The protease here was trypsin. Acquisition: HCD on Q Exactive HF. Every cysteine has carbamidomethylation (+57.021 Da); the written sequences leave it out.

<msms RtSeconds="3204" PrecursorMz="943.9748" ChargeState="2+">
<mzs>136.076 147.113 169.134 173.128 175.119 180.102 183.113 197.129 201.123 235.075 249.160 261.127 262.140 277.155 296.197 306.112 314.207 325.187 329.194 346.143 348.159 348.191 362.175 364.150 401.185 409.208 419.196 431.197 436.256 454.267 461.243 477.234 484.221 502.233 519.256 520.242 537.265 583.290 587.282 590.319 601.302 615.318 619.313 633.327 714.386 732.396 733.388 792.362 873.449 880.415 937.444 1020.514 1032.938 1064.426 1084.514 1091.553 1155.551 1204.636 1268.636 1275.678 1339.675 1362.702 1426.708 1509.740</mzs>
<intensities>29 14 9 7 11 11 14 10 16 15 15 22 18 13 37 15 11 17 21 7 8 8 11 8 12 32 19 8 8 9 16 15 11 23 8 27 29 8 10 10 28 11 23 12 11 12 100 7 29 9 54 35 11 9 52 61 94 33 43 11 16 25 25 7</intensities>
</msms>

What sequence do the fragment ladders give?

The 2+ precursor at m/z 943.9748 corresponds to a neutral mass of 1885.935 Da.

y series | from C-terminus | start H2O + H+ (19.018):
y1 147.113: +128.095 = K
y2 262.140: +115.027 = D
y3 409.208: +147.068 = F
y4 537.265: +128.057 = Q
y6 733.388: +196.123 = a gap, perhaps P + V
y7 880.415: +147.027 = M(+15.99)
y8 937.444: +57.029 = G
y9 1084.514: +147.070 = F
y10 1155.551: +71.037 = A
y11 1268.636: +113.085 = L/I
y12 1339.675: +71.039 = A
y13 1426.708: +87.033 = S
Interval from the last y ion to the full peptide (MH+): 460.23 = an open gap

b ions, from the N-terminus, starting at a proton (1.007):
b2 201.123: +200.116 = a gap, perhaps L/I + S, or T + V
b3 314.207: +113.084 = L/I
b4 461.243: +147.036 = M(+15.99)
b6 619.313: +158.070 = a gap, perhaps A + S, or G + T
b7 732.396: +113.083 = L/I

Result: <gap 200.116>LM[Oxidation]SALAFGM[Oxidation]<gap 196.123>QFDK, incomplete where a mass is shown. L is written for L/I.

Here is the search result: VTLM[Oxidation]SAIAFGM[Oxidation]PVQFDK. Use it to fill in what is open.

- VT: calculated 200.116, observed 200.116
- PV: calculated 196.121, observed 196.123
Total: 1885.932 Da calculated, 1885.935 Da from the precursor.

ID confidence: 99%
Explained peaks: y1 = 147.113, internal-PV-28 = 169.134, a2 = 173.128, b2-18 = 183.113, internal-PV = 197.129, b2 = 201.123, internal-M[Oxidation]S = 235.075, internal-LM[Oxidation] = 261.127, y2 = 262.140, b3-18 = 296.197, internal-M[Oxidation]SA = 306.112, b3 = 314.207, internal-PVQ = 325.187, internal-LM[Oxidation]S = 348.159, internal-TLM[Oxidation] = 362.175, internal-GM[Oxidation]PV = 401.185, y3 = 409.208, internal-LM[Oxidation]SA = 419.196, b4 = 461.243, y4-18 = 519.256, y4-17 = 520.242, y4 = 537.265, internal-PVQFD = 587.282, b6-18 = 601.302, b6 = 619.313, b7-18 = 714.386, b7 = 732.396, y6 = 733.388, y8-64 = 873.449, y7 = 880.415, y8 = 937.444, y9-64 = 1020.514, y9 = 1084.514, y10-64 = 1091.553, y10 = 1155.551, y11-64 = 1204.636, y11 = 1268.636, y12-64 = 1275.678, y12 = 1339.675, y13-64 = 1362.702, y13 = 1426.708, y14-64 = 1509.740